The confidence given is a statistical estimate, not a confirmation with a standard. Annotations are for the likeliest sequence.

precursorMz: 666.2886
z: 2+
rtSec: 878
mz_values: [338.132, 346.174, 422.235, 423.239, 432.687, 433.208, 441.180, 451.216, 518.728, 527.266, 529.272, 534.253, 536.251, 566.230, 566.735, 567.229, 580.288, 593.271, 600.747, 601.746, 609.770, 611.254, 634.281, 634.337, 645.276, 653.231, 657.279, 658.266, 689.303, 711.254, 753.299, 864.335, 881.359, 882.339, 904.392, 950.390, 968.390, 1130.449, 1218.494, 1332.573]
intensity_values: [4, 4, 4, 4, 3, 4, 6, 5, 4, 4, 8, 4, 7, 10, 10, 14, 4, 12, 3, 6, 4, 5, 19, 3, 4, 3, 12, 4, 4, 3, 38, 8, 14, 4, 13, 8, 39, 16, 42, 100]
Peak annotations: 338.132 -> int(SYS), 346.174 -> b3-H2O, 433.208 -> b4-H2O, 441.180 -> y7²⁺, 451.216 -> b4, 529.272 -> y5-CH4SO, 536.251 -> y4, 566.230 -> y9²⁺, 566.735 -> y9²⁺ M+1, 593.271 -> y5, 600.747 -> y10-H2O²⁺, 657.279 -> precursor-H2O²⁺, 689.303 -> y6-CH4SO, 753.299 -> y6, 864.335 -> y7-NH3, 881.359 -> y7, 904.392 -> y8-CH4SO, 950.390 -> y8-H2O, 968.390 -> y8, 1218.494 -> y10
Best match: ISYSQC[+57.0215]GDVM[+15.9949]R (99%)
Modifications: carbamidomethylation on C6 and oxidation on M10; Molecular formula: C53H86N16O20S2; Precursor mass error: -1.4 ppm; Bonds covered: 7 of 10; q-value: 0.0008; Measured neutral mass: 1330.563 Da; Order taken from the database: D8-R11

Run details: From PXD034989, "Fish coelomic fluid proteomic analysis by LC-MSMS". Sample details: organism: Oncorhynchus mykiss. The protease used was trypsin. The data come from timsTOF Pro.